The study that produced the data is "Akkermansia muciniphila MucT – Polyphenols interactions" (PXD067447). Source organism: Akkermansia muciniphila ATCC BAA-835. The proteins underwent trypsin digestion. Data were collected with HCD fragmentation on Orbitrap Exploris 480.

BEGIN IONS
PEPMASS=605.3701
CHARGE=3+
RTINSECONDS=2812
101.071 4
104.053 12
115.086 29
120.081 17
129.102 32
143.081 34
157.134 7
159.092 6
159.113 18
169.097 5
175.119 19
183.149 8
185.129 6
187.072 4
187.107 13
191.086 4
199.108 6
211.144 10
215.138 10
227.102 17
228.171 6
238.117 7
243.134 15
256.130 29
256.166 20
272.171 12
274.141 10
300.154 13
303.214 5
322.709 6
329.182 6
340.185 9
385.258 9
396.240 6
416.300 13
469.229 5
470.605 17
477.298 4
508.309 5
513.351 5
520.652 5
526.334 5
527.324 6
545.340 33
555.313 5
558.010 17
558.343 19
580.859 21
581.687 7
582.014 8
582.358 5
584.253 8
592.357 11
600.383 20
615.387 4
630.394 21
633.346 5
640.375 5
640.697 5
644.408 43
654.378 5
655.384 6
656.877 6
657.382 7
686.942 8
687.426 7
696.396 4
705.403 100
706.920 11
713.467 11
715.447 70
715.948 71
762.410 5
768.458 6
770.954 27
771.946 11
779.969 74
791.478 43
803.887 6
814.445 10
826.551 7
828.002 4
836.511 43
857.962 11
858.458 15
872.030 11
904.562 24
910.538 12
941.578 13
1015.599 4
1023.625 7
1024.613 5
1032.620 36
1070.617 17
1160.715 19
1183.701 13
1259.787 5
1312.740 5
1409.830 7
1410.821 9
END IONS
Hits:
#1 AALEGLVKQLFVELKR (prob. 0.99)
PTMs: none
Formula: C84H144N22O22
Calculated mass: 1813.0826 Da
Mass error: +3.3 ppm
Explained intensity: 56%
Source protein: Tetratricopeptide TPR_2 repeat protein (Amuc_0544, B2UP12)
Protein positions: 789-804
Residues the ladder does not order: none
Labelled peaks:
mz,ion
175.119,y(1)
303.214,y(2)
416.300,y(3)
545.340,y(4)
644.408,y(5)
322.709,y(5)(2+)
791.478,y(6)
396.240,y(6)(2+)
904.562,y(7)
1032.620,y(8)
1160.715,y(9)
580.859,y(9)(2+)
1259.787,y(10)
630.394,y(10)(2+)
686.942,y(11)(2+)
715.447,y(12)(2+)
779.969,y(13)(2+)
836.511,y(14)(2+)
558.010,y(14)(3+)
872.030,y(15)(2+)
581.687,y(15)(3+)
143.081,b(2)
256.166,b(3)
555.313,b(6)
654.378,b(7)
910.538,b(9)
1023.625,b(10)
527.324,y(4)-H2O
1015.599,y(8)-NH3
828.002,y(14)-NH3(2+)
115.086,a(2)
228.171,a(3)
157.134,int AL-CO
185.129,int AL
187.072,int EG
215.138,int LE-CO
243.134,int LE
300.154,int LEG
101.071,immonium Q
120.081,immonium F
558.343,y(14)(3+)+i
715.948,y(12)(2+)+i
Apparently also in the isolation window: VSSMPELEDLLSKLPR/3 at m/z 605.33, with b(2) 187.107, y(2) 272.171, b(3) 274.141, y(3) 385.258, y(4) 513.351, y(5) 600.383, y(6) 713.467, y(7) 826.551, y(8) 941.578, y(9) 1070.617, y(10) 1183.701, y(11) 1312.740